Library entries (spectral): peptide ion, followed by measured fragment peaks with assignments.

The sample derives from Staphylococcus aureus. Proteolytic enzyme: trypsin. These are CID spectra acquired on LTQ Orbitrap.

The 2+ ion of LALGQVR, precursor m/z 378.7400
109.935[2]
116.364[2]
124.055[2]
127.784[2]
136.955[2]
149.676[3]
157.134[11] = a2
164.107[5]
178.054[6]
183.014[3]
184.320[2]
185.128[32] = b2
189.898[3]
210.025[8]
253.191[7]
265.027[5]
274.188[3] = y2
277.645[12]
286.680[18] = y5++
298.213[9] = b3
321.160[4]
324.017[3]
329.506[3]
334.126[8]
355.234[3] = b4
360.111[9]
361.007[3]
361.091[6]
361.162[6]
363.688[3]
369.195[15]
369.670[26]
369.863[3]
370.665[3]
372.483[7]
402.246[3] = y3
436.272[4]
437.177[3]
459.267[29] = y4
486.475[3]
500.794[5]
501.295[11]
572.352[100] = y5
643.390[6] = y6
712.505[3]
713.745[3]
Probability correct: 0.99

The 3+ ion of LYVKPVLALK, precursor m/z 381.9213
129.102[4] = y1-H2O
136.076[4] = imm. Y
183.149[2]
222.663[2] = y4++
228.171[7] = int. VK
249.160[41] = a2
260.197[1] = y2
277.155[27] = b2
320.724[3] = y6++
331.235[7] = y3
336.727[2]
350.724[3] = b6++
351.203[1]
364.212[2]
366.166[1]
375.224[1]
393.269[1]
407.267[1] = b7++
434.305[100] = y8++
442.785[1] = b8++
444.318[5] = y4
460.278[1]
488.308[13]
515.837[43] = y9++
640.440[24] = y6
651.372[2]
700.440[2] = b6
Probability correct: 0.99